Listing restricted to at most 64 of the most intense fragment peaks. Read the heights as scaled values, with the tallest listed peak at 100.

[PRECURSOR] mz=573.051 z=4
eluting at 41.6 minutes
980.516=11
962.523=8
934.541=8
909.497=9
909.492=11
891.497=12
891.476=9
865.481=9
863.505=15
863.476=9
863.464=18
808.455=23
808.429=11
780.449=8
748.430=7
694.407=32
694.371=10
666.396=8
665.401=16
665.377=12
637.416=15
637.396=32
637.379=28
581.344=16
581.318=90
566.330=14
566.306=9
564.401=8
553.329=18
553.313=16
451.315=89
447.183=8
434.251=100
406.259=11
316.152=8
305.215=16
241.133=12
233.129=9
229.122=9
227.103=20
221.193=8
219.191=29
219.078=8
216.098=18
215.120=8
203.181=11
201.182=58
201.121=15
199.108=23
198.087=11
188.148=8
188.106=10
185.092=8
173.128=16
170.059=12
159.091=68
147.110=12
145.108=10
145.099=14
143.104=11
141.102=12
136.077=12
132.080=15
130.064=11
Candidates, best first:
- [iTRAQ8plex]-EFINTAMSIDPEWK[iTRAQ8plex] | very strong
PTMs: an iTRAQ 8-plex tag on the N-terminus and an iTRAQ 8-plex tag on K14
Elemental formula: C90[13C]14H161N23[15N]2O30S
Backbone bonds with an ion: 9 of 13
Stretches of unproven order: M7-D10, P11-E12
Interpreted peaks: 434.251 (b(1)) | 581.318 (b(2)) | 451.315 (y(1)) | 159.091 (imm. W) | 637.396 (y(2)) | 694.407 (b(3)) | 199.108 (int(PE-CO)) | 808.455 (b(4)) | 227.103 (int(PE)) | 553.329 (a(2)) | 216.098 (int(NT)) | 305.215 (tag ion) | 173.128 (int(SI-CO)) | 201.121 (int(SI)) | 863.505 (y(4)) | 891.497 (b(5)-H2O) | 198.087 (int(NT-H2O)) | 980.516 (b(6)) | 406.259 (a(1)) | 909.497 (b(5)) | 219.078 (int(MS)) | 962.523 (b(6)-H2O) | 316.152 (int(SID)) | 748.430 (y(3)-H2O)

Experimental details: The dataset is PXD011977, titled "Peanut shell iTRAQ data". The sample material stems from Arachis hypogaea. The sample: run type: fraction series; material: shell; extract: high-pH reversed-phase peptide fraction; itraq channels: mixed treatment conditions. The protease used was trypsin. Run on TripleTOF 5600.